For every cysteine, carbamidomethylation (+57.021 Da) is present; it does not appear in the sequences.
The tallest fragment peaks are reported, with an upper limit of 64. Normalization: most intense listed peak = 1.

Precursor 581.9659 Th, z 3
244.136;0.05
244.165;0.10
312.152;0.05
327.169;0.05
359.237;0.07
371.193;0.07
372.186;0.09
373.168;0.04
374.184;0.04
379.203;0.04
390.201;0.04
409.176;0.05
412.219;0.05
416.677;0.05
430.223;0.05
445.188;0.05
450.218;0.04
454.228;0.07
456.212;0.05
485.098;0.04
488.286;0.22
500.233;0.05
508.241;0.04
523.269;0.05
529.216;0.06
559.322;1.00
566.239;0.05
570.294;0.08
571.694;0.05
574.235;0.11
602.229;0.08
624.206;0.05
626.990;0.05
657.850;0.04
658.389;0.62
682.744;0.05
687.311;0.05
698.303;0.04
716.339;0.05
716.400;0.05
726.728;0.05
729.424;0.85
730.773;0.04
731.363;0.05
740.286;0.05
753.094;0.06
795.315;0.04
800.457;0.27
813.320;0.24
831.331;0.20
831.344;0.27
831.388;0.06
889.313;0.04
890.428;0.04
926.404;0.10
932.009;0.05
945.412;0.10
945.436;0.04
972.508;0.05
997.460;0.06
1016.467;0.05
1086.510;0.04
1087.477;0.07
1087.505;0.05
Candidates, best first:
1. QTIEEDDIAAVAEALR: good
Mods: none; Chemical formula: C73H122N20O29; Calculated monoisotopic mass: 1742.8687 Da; Error: +4.1 ppm; Intensity explained: 58%; Bonds covered: 7 of 15; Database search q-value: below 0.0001; From protein: WecE-family cell wall biogenesis enzyme (CCNA_00234, A0A0H3C5G4); Residues: 11-26; Protein's organism: Caulobacter vibrioides; Measured neutral mass: 1742.876 Da; Order taken from the database: Q1-D7, A14-R16
Fragment matches: 559.322 y5, 729.424 y7, 658.389 y6, 800.457 y8, 813.320 b7-H2O, 488.286 y4, 831.331 b7, 926.404 b8-H2O, 359.237 y3, 371.193 internal-DIAA, 454.228 b4-H2O, 997.460 b9-H2O, 1087.505 b10 isotope, 698.303 b6-H2O, 1086.510 b10

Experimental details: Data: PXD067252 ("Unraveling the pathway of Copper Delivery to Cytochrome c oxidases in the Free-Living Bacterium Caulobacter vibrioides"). The sample analysed here came from Caulobacter vibrioides NA1000. The sample: strain: NA1000; material: whole cells. The protease used was trypsin. Run on timsTOF Pro.